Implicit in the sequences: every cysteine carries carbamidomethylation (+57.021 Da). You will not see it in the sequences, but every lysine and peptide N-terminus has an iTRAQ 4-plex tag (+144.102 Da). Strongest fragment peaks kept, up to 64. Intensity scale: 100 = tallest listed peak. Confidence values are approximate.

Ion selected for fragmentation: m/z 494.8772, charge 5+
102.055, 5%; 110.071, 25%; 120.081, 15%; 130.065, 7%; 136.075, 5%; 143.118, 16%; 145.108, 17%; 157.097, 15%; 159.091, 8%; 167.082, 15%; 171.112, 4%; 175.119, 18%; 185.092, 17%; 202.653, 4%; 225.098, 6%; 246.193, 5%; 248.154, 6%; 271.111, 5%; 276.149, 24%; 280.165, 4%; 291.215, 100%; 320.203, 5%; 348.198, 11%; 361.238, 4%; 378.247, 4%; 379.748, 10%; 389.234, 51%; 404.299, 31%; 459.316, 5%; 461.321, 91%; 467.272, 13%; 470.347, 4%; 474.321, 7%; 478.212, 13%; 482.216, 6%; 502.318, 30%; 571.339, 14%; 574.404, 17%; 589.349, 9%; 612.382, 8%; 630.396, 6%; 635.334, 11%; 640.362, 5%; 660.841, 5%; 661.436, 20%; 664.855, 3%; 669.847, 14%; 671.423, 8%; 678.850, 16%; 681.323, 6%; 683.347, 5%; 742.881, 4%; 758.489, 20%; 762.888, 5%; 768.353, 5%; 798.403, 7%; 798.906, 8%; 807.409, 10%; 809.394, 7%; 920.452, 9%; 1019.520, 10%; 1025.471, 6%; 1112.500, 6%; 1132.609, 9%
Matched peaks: y_1 +K at 291.22 | y_2 +L at 404.30 | y_2(2+) at 202.65 | y_3 +G at 461.32 | y_4 +L at 574.40 | y_5 +S at 661.44 | y_6 +P at 758.49 | y_6(2+) at 379.75 | b_1 +M at 276.15 | b_2 +L at 389.23 | b_3 +I at 502.32 | b_4 +S at 589.35 | b_7 +SED at 920.45 | b_8 +V at 1019.52 | b_9 +L at 1132.61 | b_10(2+) +H at 635.33 | b_11(2+) +S at 678.85 | b_13(2+) +WA at 807.41 | b_4-H2O at 571.34 | b_11-H2O(2+) at 669.85 | b_12-H2O(2+) at 762.89 | b_13-H2O(2+) at 798.40 | a_1 at 248.15 | a_2 at 361.24 | a_3 at 474.32 | internal-AV-CO at 143.12 | internal-PS-CO at 157.10 | internal-PS-H2O at 167.08 | internal-AV at 171.11 | internal-PS at 185.09 | internal-HS at 225.10 | internal-HSWA at 482.22 | Imm-E at 102.06 | Imm-H at 110.07 | Imm-W at 159.09 | cleaved tag at 145.11 | b_13-H2O(2+) isotope at 798.91
Putative IDs:
1. MLISSEDVLHSWAVPSLGLK, probability 99%
Elemental formula: C107[13C]6H184N26[15N]2O31S
Calculated mass: 2469.3545 Da
Share of listed intensity explained: 78%
Cleavages seen: 16 of 19
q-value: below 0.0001
Neutral mass: 2469.350 Da

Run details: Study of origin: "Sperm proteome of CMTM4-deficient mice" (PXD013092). This sample is of Mus musculus origin. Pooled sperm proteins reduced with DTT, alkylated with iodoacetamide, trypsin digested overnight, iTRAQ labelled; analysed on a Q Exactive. Sample details: material: sperm; itraq mix: Cmtm4 knockout and wild type. The digest was prepared with trypsin. Note that the instrument was Q Exactive.